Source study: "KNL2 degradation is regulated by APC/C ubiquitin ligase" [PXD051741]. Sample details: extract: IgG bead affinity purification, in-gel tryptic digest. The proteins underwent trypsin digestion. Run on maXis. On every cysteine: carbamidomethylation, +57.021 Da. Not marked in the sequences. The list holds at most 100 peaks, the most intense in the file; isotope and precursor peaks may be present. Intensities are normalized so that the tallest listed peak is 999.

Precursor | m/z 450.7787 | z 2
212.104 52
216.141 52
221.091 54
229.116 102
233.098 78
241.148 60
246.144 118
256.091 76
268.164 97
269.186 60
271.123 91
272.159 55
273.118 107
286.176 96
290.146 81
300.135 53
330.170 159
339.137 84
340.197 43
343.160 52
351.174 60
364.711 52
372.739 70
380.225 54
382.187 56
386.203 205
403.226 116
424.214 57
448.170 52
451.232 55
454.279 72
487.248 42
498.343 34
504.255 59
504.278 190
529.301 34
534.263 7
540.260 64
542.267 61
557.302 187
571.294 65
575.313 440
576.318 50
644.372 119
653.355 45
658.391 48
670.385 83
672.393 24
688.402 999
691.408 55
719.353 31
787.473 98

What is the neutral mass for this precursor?
899.543 Da, from (m/z − 1.00728) × 2.

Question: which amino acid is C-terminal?
Arginine, written R.

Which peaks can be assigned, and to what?
290.146 [y2], 403.226 [y3], 504.278 [y4], 575.313 [y5], 688.402 [y6], 787.473 [y7], 273.118 [y2-NH3], 386.203 [y3-NH3], 487.248 [y4-NH3], 557.302 [y5-H2O], 670.385 [y6-H2O], 229.116 [internal ID], 268.164 [internal LAT-H2O], 286.176 [internal LAT], 576.318 [y5 iso1]

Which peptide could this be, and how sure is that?
IVLATIDR [almost certain, 99%]

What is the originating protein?
(thale cress) hypothetical protein (AT9943_LOCUS3398, A0A7G2DWB9), residues 56 to 63; the same sequence is also encoded elsewhere (other genes: 3).

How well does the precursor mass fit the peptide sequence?
Theory gives m/z 450.7793; the error is then -1.3 ppm.

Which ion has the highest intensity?
Peak at m/z 688.402, assigned y6: the last 6 residues (LATIDR), charge 1+.

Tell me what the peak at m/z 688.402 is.
Assignment for m/z 688.402: y6, i.e. the last 6 residues (LATIDR), charge 1+.